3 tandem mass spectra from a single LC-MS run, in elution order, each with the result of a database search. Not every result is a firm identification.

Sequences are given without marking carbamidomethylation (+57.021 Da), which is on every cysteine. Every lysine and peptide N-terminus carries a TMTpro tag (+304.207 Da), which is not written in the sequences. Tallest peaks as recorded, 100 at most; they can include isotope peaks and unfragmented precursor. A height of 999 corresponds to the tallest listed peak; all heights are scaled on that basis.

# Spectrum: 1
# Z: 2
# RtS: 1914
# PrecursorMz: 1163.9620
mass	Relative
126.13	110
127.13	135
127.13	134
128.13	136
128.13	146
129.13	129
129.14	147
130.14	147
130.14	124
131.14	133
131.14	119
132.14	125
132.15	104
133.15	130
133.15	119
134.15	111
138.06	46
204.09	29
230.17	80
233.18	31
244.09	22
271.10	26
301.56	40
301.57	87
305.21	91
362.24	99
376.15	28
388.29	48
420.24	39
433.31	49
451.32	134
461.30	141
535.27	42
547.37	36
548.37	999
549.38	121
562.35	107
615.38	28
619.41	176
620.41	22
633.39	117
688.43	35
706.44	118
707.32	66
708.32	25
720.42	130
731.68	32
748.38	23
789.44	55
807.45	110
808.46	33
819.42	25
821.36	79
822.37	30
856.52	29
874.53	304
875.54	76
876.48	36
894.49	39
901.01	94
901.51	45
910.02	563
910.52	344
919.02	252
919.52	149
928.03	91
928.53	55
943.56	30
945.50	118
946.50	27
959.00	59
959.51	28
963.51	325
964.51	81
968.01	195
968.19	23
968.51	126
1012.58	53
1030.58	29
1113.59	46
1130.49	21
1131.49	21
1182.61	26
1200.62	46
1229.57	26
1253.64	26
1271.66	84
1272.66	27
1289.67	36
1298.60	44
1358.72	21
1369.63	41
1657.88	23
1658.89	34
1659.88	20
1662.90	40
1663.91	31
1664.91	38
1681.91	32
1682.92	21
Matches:
#1 DDGDNPET(ph)IM(ox)SSGN(deam)VNSSS, 35%
#2 DDGDNPET(ph)IM(ox)SSGNVN(deam)SSS, 5%
Precursor neutral mass: 2325.909 Da
Fragment matches (best match):
129.14	tag reporter
130.14	tag reporter
128.13	tag reporter
128.13	tag reporter
127.13	tag reporter
127.13	tag reporter
131.14	tag reporter
133.15	tag reporter
129.13	tag reporter
132.14	tag reporter
130.14	tag reporter
131.14	tag reporter
133.15	tag reporter
134.15	tag reporter
126.13	tag reporter
132.15	tag reporter
305.21	cleaved tag
821.36	b5
707.32	b4
535.27	b2
420.24	b1
822.37	b5 13C
376.15	y4-H2O
708.32	b4 13C
1130.49	b8-H3PO4
1131.49	b8-H3PO4 13C

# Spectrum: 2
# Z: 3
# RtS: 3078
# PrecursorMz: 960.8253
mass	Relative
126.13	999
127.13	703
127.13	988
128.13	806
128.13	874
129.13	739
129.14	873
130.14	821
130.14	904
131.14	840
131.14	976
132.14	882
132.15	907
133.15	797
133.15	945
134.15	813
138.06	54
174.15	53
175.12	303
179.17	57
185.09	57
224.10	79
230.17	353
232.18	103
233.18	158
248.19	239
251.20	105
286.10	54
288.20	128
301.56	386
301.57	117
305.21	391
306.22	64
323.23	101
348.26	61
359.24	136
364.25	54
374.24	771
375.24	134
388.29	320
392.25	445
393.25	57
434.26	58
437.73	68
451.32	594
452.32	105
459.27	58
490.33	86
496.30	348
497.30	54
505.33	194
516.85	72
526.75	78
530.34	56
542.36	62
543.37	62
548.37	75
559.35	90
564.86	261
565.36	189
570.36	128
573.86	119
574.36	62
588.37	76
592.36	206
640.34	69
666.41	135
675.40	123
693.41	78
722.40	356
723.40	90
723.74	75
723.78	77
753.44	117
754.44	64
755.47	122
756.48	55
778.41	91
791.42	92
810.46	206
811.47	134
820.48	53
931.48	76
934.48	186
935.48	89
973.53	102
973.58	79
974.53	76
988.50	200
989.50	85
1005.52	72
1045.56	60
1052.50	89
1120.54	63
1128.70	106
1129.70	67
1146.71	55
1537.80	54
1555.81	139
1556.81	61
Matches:
#1 S(ph)PVGKSPPAT(ph)GSAYGSSQK selected as M+2, 65%
#2 SPVGKS(ph)PPAT(ph)GSAYGSSQK selected as M+2, 20%
#3 S(ph)PVGKSPPATGS(ph)AYGSSQK selected as M+2, 5%
#4 S(ph)PVGKS(ph)PPATGSAYGSSQK selected as M+2, 5%
The site of the modification is ambiguous.
Precursor neutral mass: 2879.454 Da (M+2 peak)
Fragment matches (best match):
126.13	tag reporter
127.13	tag reporter
131.14	tag reporter
133.15	tag reporter
132.15	tag reporter
130.14	tag reporter
132.14	tag reporter
128.13	tag reporter
129.14	tag reporter
131.14	tag reporter
130.14	tag reporter
134.15	tag reporter
128.13	tag reporter
133.15	tag reporter
129.13	tag reporter
127.13	tag reporter
451.32	y1
305.21	cleaved tag
810.46	y5
666.41	y3
811.47	y5 13C
570.36	b3-H3PO4
573.86	b6-H3PO4²⁺
753.44	y4
452.32	y1 13C
973.53	y6
974.53	y6 13C
640.34	a3
306.22	cleaved tag 13C
754.44	y4 13C
530.34	b5-H3PO4²⁺
1146.71	b6-H3PO4

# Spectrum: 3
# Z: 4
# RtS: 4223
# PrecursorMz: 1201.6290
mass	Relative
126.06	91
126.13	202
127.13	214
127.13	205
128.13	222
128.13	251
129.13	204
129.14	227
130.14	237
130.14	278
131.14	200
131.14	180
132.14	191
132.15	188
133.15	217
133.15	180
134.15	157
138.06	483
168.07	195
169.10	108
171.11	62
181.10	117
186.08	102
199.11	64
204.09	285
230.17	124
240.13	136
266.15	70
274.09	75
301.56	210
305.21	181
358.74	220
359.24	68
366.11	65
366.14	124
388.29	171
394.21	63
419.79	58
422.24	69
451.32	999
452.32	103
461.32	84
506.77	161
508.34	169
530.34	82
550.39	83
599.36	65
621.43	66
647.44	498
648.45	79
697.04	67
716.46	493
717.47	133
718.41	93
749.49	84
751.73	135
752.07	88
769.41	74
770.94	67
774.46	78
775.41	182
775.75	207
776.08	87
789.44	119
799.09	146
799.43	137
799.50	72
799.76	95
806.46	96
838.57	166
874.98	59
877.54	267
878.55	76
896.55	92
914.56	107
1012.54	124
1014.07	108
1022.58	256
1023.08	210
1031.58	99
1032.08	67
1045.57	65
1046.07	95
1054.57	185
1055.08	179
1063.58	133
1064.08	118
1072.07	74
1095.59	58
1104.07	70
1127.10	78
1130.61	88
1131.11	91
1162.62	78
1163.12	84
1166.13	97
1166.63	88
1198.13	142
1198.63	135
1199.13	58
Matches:
#1 TKPM(ox)ASVSNAHTSSTQAAPAAVTAPTLSSNQGTPTS(ph)PVK selected as M+1, 90%
Explained intensity: 60%
Precursor neutral mass: 4802.487 Da (M+1 peak)
Fragment matches:
451.32	y1
647.44	y3
716.46	y4-H3PO4
130.14	tag reporter
128.13	tag reporter
130.14	tag reporter
129.14	tag reporter
128.13	tag reporter
358.74	y4-H3PO4²⁺
133.15	tag reporter
127.13	tag reporter
775.75	b17³⁺ 13C
127.13	tag reporter
129.13	tag reporter
126.13	tag reporter
131.14	tag reporter
132.14	tag reporter
132.15	tag reporter
775.41	b17³⁺
305.21	cleaved tag
131.14	tag reporter
133.15	tag reporter
838.57	b2
506.77	y6²⁺
134.15	tag reporter
799.09	b18³⁺
1198.13	b18²⁺
799.43	b18³⁺ 13C
240.13	int. AAP
751.73	b16³⁺
1198.63	b18²⁺ 13C
717.47	y4-H3PO4 13C
1012.54	y6
914.56	y6-H3PO4
452.32	y1 13C
806.46	b10²⁺
799.76	b18³⁺ 13C2
752.07	b16³⁺ 13C
776.08	b17³⁺ 13C2
1163.12	b17²⁺ 13C
550.39	y2
648.45	y3 13C
1162.62	b17²⁺
1127.10	b16²⁺
359.24	y4-H3PO4²⁺ 13C
770.94	b9²⁺
366.11	int. PTS(ph)
874.98	b11²⁺
419.79	b2²⁺
1199.13	b18²⁺ 13C2

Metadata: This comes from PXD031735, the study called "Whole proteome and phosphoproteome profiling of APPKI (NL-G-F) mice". Taxonomy: Mus musculus. Recorded for this sample: material: brain. The sample was digested using trypsin. Note that the data were acquired on Q Exactive HF with HCD fragmentation.